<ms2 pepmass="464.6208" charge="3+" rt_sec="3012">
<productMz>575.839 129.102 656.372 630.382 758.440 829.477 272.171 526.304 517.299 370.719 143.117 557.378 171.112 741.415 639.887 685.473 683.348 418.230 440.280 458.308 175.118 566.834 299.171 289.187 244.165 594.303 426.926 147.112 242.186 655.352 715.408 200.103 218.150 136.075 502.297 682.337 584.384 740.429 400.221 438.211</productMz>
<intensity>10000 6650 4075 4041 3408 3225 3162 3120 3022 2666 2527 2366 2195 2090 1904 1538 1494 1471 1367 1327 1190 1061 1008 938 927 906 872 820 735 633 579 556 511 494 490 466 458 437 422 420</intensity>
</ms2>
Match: LKVGDGHKVVALR 99%
PTMs: none; Chemical formula: C62H110N20O16; Calculated mass: 1390.8409 Da; Matched intensity: 39%; Backbone bonds with an ion: 8 of 12; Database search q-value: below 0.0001; Protein's organism: [Clostridium] asparagiforme; Precursor neutral mass: 1390.841 Da; Stretches of unproven order: G4-D5, G6-H7, V10-L12
Fragment annotation: 175.118 y1, 242.186 b2, 400.221 internal KVGD, 426.926 y12^3+, 438.211 internal DGHK, 440.280 y8^2+, 458.308 y4, 517.299 y10-H2O^2+, 526.304 y10^2+, 557.378 y5, 566.834 y11-H2O^2+, 575.839 y11^2+, 639.887 y12^2+, 685.473 y6
Another precursor seems to contribute: VAQLVEAAK, charge 2, m/z 464.78; its peaks: 147.112 y1, 171.112 b2, 218.150 y2, 289.187 y3, 299.171 b3, 418.230 y4, 630.382 y6, 758.440 y7, 829.477 y8

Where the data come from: Recorded for this sample: material: cell lysate; treatment: vehicle (DMSO); time: 4 h. Digestion protease: trypsin. The peptides were measured on Orbitrap Fusion.